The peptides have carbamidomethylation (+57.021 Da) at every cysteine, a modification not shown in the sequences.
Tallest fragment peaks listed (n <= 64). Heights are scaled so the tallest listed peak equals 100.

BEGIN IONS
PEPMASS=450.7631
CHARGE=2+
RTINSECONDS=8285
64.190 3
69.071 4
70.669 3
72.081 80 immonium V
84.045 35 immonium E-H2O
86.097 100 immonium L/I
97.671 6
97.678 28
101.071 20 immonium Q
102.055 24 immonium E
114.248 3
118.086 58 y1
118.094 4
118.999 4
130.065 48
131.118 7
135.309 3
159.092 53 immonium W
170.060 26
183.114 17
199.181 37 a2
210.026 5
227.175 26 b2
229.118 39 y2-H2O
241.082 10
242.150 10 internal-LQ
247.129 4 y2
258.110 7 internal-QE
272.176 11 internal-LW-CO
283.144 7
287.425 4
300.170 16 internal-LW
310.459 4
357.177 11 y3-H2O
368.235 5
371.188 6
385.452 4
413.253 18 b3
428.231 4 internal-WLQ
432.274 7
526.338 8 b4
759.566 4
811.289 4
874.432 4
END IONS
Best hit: ILWLQEV - almost certain, 99%
Theoretical neutral mass: 899.5117 Da | Matched intensity: 72% | Cleavages seen: 5 of 6 | From protein: Uncharacterized protein (LtaPh_1504100, A0A640KC04) | Position in protein: 680-686 | Taxon: Leishmania tarentolae | Observed mass: 899.512 Da

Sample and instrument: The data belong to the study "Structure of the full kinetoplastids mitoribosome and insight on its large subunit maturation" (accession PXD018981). Species listed for the study: Leishmania tarentolae and Trypanosoma cruzi cruzi. Proteins precipitated in cold ammonium acetate/methanol, digested with trypsin, analysed by nanoLC-MS/MS on a Q Exactive Plus with EASY-nanoLC 1000, label-free. The proteins underwent trypsin digestion. Method used for fragmentation: HCD.